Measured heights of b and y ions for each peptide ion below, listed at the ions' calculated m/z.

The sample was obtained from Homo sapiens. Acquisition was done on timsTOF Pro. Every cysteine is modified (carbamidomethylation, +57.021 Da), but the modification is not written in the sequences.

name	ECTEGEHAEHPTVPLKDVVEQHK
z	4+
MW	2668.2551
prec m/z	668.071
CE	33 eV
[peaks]
* 284.172 -> 226 = y2
* 290.081 -> 316 = b2
* 391.128 -> 346 = b3
* 412.230 -> 196 = y3
* 427.722 -> 371 = y7++
* 491.769 -> 391 = y8++
* 541.273 -> 231 = y4
* 596.838 -> 999 = y10++
* 640.341 -> 281 = y5
* 646.372 -> 130 = y11++
* 739.410 -> 206 = y6
* 745.422 -> 276 = y13++
* 843.294 -> 251 = b7
* 854.437 -> 467 = y7
* 908.420 -> 231 = b16++
* 913.992 -> 166 = y16++
* 914.331 -> 105 = b8
* 982.521 -> 261 = y17++
* 982.532 -> 266 = y8
* 1043.373 -> 261 = b9
* 1095.616 -> 120 = y9
* 1180.432 -> 55 = b10
* 1192.668 -> 266 = y10
END

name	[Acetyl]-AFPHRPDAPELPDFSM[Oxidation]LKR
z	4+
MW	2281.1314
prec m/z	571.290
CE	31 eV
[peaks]
* 248.121 -> 298 = b4++
* 303.214 -> 182 = y2
* 325.686 -> 226 = y5++
* 399.221 -> 289 = y6++
* 416.298 -> 697 = y3
* 432.212 -> 346 = b7++
* 456.734 -> 302 = y7++
* 467.730 -> 320 = b8++
* 495.235 -> 124 = b4
* 505.260 -> 804 = y8++
* 516.257 -> 306 = b9++
* 561.802 -> 391 = y9++
* 563.333 -> 213 = y4
* 580.778 -> 626 = b10++
* 637.320 -> 67 = b11++
* 650.365 -> 999 = y5
* 651.336 -> 382 = b5
* 674.850 -> 311 = y11++
* 797.434 -> 373 = y6
* 863.416 -> 244 = b7
* 894.459 -> 204 = y15++
* 912.461 -> 386 = y7
* 934.453 -> 226 = b8
* 1009.514 -> 204 = y8
* 1011.515 -> 151 = y17++
* 1160.548 -> 107 = b10
* 1273.632 -> 258 = b11
END

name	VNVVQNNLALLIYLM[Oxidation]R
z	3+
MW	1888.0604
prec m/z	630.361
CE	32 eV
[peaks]
* 214.119 -> 999 = b2
* 313.187 -> 485 = b3
* 322.154 -> 215 = y2
* 412.255 -> 372 = b4
* 412.739 -> 470 = y6++
* 435.238 -> 475 = y3
* 540.314 -> 162 = b5
* 598.302 -> 891 = y4
* 654.357 -> 284 = b6
* 711.386 -> 779 = y5
* 768.400 -> 284 = b7
* 824.470 -> 255 = y6
* 881.484 -> 387 = b8
* 937.554 -> 367 = y7
* 952.521 -> 132 = b9
* 1008.591 -> 211 = y8
* 1065.605 -> 49 = b10
* 1121.675 -> 279 = y9
* 1235.718 -> 206 = y10
END

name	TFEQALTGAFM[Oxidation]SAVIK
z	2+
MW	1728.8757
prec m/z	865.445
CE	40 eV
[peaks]
* 249.123 -> 369 = b2
* 260.197 -> 438 = y2
* 359.265 -> 546 = y3
* 378.166 -> 415 = b3
* 430.302 -> 515 = y4
* 506.225 -> 323 = b4
* 517.334 -> 753 = y5
* 577.262 -> 761 = b5
* 664.370 -> 507 = y6
* 690.346 -> 561 = b6
* 791.393 -> 515 = b7
* 811.438 -> 307 = y7
* 848.415 -> 284 = b8
* 882.475 -> 507 = y8
* 919.452 -> 192 = b9
* 939.497 -> 999 = y9
* 1040.545 -> 192 = y10
* 1066.520 -> 77 = b10
* 1153.629 -> 307 = y11
* 1224.666 -> 254 = y12
END

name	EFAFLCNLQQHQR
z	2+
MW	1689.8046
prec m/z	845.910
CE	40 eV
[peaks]
* 348.155 -> 369 = b3
* 440.236 -> 945 = y3
* 495.224 -> 999 = b4
* 568.295 -> 402 = y4
* 608.308 -> 543 = b5
* 696.354 -> 217 = y5
* 768.339 -> 271 = b6
* 809.438 -> 999 = y6
* 923.481 -> 130 = y7
* 1083.511 -> 119 = y8
* 1123.524 -> 282 = b9
END